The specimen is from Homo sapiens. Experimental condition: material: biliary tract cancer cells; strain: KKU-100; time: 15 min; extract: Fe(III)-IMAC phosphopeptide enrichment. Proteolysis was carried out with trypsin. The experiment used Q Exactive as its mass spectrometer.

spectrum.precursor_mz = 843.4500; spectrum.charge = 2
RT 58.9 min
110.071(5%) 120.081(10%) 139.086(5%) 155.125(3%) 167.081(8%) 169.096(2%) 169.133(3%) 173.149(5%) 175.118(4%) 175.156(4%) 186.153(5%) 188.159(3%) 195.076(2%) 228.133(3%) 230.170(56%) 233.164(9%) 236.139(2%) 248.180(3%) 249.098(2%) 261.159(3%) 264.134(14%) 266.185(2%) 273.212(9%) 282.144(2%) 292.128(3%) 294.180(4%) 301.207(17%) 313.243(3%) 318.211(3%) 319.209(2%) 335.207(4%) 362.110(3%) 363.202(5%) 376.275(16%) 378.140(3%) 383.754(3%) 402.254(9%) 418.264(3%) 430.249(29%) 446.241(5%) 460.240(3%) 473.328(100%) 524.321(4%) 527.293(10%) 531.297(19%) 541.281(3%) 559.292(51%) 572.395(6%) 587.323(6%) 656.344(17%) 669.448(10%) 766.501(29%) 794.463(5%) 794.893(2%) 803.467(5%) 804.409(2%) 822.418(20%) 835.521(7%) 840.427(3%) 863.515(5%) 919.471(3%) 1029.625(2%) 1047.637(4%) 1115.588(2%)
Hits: {"[+229.1629]-AEEPPS[+79.9663]PPVPK[+229.1629]": "confident"}
Modifications: a TMT 6/10/11-plex tag on the N-terminus, phosphorylation on S6 and a TMT 6/10/11-plex tag on K11
Chemical formula: C68[13C]8H123N14[15N]2O24P
Monoisotopic mass: 1684.8843 Da
Mass error: +0.7 ppm
Matched intensity: 71%
Bond coverage: 9 of 10
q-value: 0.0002
From protein: DDB1- and CUL4-associated factor 5 (DCAF5, Q96JK2)
Position in protein: 789-799
Observed mass: 1684.885 Da
Stretches of unproven order: P5-S6
Labelled peaks: {"230.170": "whole tag", "273.212": "a1+", "294.180": "internal PPV", "301.207": "b1+", "362.110": "internal PPS[+79.9663]", "376.275": "y1+", "383.754": "y5++", "402.254": "a2+", "418.264": "y6-H3PO4++", "430.249": "b2+", "473.328": "y2+", "531.297": "a3+", "541.281": "b3-H2O+", "559.292": "b3+", "572.395": "y3+", "656.344": "b4+", "669.448": "y4+", "766.501": "y5+", "794.463": "parent-H3PO4++", "822.418": "b6-H3PO4+", "835.521": "y6-H3PO4+", "919.471": "b7-H3PO4+", "1029.625": "y8-H3PO4+", "1115.588": "b9-H3PO4+"}